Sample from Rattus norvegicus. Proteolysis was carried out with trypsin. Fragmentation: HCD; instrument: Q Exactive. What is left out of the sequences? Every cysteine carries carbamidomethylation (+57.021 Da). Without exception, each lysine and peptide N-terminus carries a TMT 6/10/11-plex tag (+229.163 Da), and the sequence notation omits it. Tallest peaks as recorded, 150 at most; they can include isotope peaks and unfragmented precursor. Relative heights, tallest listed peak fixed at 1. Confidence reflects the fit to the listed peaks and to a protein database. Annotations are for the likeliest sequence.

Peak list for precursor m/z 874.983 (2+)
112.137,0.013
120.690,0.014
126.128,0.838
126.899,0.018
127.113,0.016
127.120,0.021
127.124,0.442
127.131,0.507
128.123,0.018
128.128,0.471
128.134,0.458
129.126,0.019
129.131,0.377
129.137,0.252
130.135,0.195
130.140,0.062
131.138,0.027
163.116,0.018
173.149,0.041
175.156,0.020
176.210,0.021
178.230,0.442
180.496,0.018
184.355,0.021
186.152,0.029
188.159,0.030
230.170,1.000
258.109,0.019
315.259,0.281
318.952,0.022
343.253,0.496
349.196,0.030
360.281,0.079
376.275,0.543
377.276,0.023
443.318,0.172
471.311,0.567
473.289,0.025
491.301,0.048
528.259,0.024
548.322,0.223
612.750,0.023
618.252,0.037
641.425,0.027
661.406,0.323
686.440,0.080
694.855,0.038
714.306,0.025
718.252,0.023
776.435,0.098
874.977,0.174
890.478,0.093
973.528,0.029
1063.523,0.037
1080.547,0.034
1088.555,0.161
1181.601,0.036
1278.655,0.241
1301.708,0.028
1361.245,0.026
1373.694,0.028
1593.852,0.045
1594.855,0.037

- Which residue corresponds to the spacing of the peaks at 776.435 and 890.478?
  Spacing 114.043 -> asparagine (N), residue mass 114.043.

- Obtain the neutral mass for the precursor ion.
  1747.951 Da. Working: subtract the proton mass 1.00728 from the m/z, then multiply by 2.

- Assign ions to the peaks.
  376.275 is y1; 491.301 is y2; 548.322 is y3; 661.406 is y4; 776.435 is y5; 890.478 is y6; 1080.547 is y7; 1181.601 is y8; 1278.655 is y9; 343.253 is b1; 471.311 is b2; 973.528 is b6; 1088.555 is b7; 1373.694 is b10; 473.289 is y2-H2O; 1063.523 is y7-NH3; 694.855 is y10-H2O²⁺; 315.259 is a1; 443.318 is a2; 874.977 is prec²⁺; 618.252 is internal PTW[Trp->Kynurenin]ND; 230.170 is whole tag; 126.128 is tag reporter; 127.120 is tag reporter; 127.124 is tag reporter; 127.131 is tag reporter; 128.123 is tag reporter; 128.128 is tag reporter; 128.134 is tag reporter; 129.126 is tag reporter; 129.131 is tag reporter; 129.137 is tag reporter; 130.135 is tag reporter; 130.140 is tag reporter; 131.138 is tag reporter; 377.276 is y1 13C

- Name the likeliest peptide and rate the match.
  1. LQPTW[Trp->Kynurenin]NDLGDK, probability 0.90

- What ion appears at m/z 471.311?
  That's b2 at m/z 471.311, in other words the first 2 residues (LQ), charge 1+.